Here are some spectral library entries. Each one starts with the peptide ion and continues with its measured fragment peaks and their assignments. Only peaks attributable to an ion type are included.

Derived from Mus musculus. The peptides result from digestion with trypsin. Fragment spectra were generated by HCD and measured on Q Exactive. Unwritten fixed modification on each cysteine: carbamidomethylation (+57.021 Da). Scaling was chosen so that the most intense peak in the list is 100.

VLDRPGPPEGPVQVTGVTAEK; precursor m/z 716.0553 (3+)
155.0808 / 23 = int PG
169.1327 / 27 = int PV-CO
185.1642 / 37 = a2
197.1276 / 15 = int PV
258.1436 / 22 = y2-H2O
276.1544 / 18 = y2
325.1867 / 13 = int PVQ
347.1920 / 17 = y3
368.2090 / 17 = b7^2
448.2397 / 34 = y4
484.2858 / 30 = b4
604.3279 / 40 = y6
638.3615 / 30 = b6
705.3758 / 88 = y7
804.4438 / 61 = y8
915.4799 / 26 = y9-NH3
932.5027 / 47 = y9
961.5078 / 45 = b9
967.4973 / 14 = y19^2
1018.5281 / 100 = b10
1031.5664 / 16 = y10
1186.6498 / 17 = a12
1214.6483 / 21 = b12
Est. probability: 99%

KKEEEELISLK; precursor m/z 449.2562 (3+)
102.0549 / 55 = imm(E)
129.1019 / 78 = b2^2
130.0859 / 58 = y1-NH3
147.1123 / 90 = y1
173.1279 / 25 = int IS-CO
199.1800 / 15 = int LI-CO
201.1228 / 18 = int IS
215.1383 / 16 = int EL-CO
227.1744 / 8 = int LI
241.0811 / 17 = int EE-H2O
243.1331 / 8 = int EL
259.0914 / 11 = int EE
260.1962 / 41 = y2
296.1962 / 16 = int LIS-H2O
314.2067 / 9 = int LIS
347.2281 / 100 = y3
378.6718 / 8 = b6-NH3^2
387.1874 / 8 = b6^2
460.3120 / 80 = y4
497.2715 / 9 = b4-H2O
573.3963 / 35 = y5
702.4371 / 14 = y6
756.3391 / 15 = b6-NH3
773.3658 / 23 = b6
869.4236 / 10 = b7-NH3
886.4497 / 13 = b7
Est. probability: 99%

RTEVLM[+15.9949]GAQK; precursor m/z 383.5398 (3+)
84.0444 / 24 = imm(E-H2O)
84.0809 / 47 = imm(K-NH3)
86.0965 / 100 = imm(L/I)
101.0709 / 21 = imm(Q)
102.0549 / 8 = imm(E)
112.0867 / 11 = imm(R-NH3)
129.0654 / 8 = int GA
129.1016 / 42 = y1-H2O
130.0859 / 16 = y1-NH3
147.1118 / 19 = y1
205.0635 / 8 = int M[+15.9949]G
243.6363 / 10 = b4^2
257.1599 / 9 = y2-H2O
258.1429 / 17 = y2-NH3
359.2018 / 10 = a3
387.1973 / 86 = b3
403.2285 / 36 = y4
458.2700 / 26 = a4
486.2653 / 97 = b4
550.2637 / 16 = y5
571.3540 / 16 = a5
599.3494 / 34 = b5
Est. probability: 99%